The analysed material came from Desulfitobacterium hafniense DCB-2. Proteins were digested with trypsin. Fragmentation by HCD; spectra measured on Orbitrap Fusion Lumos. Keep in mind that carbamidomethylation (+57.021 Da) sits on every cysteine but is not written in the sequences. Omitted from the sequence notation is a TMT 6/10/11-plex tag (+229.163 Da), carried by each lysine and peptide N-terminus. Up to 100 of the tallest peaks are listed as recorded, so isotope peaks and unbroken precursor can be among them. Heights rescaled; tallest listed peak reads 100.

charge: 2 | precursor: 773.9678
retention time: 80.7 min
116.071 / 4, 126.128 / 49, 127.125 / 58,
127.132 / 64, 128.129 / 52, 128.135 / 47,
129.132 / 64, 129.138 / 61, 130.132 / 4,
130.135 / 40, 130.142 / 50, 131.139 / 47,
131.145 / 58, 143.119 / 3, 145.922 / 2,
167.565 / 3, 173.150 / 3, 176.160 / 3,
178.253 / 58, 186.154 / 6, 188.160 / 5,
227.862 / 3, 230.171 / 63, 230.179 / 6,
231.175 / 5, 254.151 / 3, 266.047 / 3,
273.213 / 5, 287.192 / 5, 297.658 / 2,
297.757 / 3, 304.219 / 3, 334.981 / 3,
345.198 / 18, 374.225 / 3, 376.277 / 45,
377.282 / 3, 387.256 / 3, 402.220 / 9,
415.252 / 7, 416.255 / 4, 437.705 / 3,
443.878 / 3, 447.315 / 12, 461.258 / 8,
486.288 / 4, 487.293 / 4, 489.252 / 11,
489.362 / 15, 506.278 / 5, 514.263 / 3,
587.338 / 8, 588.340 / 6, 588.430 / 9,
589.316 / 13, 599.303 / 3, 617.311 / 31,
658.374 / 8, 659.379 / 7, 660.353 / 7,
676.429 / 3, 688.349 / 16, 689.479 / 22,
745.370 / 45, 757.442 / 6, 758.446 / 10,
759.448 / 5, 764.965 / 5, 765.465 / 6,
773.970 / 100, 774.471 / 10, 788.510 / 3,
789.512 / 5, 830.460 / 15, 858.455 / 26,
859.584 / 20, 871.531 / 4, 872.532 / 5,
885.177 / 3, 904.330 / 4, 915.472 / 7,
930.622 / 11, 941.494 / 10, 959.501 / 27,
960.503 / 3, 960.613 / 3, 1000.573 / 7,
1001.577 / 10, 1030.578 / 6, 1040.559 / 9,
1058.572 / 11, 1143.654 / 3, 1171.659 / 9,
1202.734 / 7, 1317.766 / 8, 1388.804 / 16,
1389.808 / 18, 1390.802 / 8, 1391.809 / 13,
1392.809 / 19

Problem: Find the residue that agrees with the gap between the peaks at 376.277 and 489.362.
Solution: A gap of 113.085 fits leucine or isoleucine (L/I), residue mass 113.084.

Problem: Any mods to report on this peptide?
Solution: The answer is yes: deamidation on N1.

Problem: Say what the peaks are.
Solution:
376.277  y1 +K
489.362  y2 +L
588.430  y3 +V
689.479  y4 +T
859.584  y6 +GI
930.622  y7 +A
1202.734  y10 +GSQ
345.198  b1 +N[Deamidated]
402.220  b2 +G
489.252  b3 +S
617.311  b4 +Q
688.349  b5 +A
745.370  b6 +G
858.455  b7 +I
959.501  b8 +T
1058.572  b9 +V
1171.659  b10 +L
599.303  b4-H2O
941.494  b8-H2O
1040.559  b9-H2O
374.225  a2
461.258  a3
589.316  a4
660.353  a5
830.460  a7
1030.578  a9
1143.654  a10
764.965  p-H2O++
773.970  p++
230.171  cleaved tag
126.128  reporter ion
127.125  reporter ion
127.132  reporter ion
128.129  reporter ion
128.135  reporter ion
129.132  reporter ion
129.138  reporter ion
130.132  reporter ion
130.135  reporter ion
130.142  reporter ion
131.139  reporter ion
131.145  reporter ion
231.175  cleaved tag 13C
377.282  y1 13C
765.465  p-H2O++ 13C
774.471  p++ 13C
960.503  b8 13C

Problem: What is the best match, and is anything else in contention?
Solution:
- N[Deamidated]GSQAGITVLK - very strong

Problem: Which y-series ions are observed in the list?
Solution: y1, y2, y3, y4, y6, y7 and y10.

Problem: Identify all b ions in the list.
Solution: b1, b2, b3, b4, b5, b6, b7, b8, b9 and b10.

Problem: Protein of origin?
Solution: Hydantoinase/oxoprolinase (Dhaf_2734, B8FWE8), residues 207 to 217.